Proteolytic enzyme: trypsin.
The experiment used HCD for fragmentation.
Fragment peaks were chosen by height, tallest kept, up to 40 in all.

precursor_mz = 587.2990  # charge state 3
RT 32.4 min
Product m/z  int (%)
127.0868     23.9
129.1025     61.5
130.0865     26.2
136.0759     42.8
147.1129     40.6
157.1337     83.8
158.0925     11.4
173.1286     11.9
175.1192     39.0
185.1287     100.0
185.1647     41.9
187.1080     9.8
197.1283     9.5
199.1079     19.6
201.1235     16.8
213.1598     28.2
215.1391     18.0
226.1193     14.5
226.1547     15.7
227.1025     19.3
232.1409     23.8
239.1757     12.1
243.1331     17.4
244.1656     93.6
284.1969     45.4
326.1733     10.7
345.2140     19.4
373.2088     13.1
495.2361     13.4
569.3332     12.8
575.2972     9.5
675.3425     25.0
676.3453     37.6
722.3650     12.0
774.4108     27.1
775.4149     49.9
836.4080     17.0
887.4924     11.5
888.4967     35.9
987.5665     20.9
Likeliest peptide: (fo)-RFYLGGNPEVEHSVK
Match confidence: doubtful
Observed mass: 1758.875 Da
Fragment annotation:
129.1025: y(1)-H2O
130.0865: y(1)-NH3
136.0759: imm Y
147.1129: y(1)
495.2361: b(3)
722.3650: b(6)
836.4080: b(7)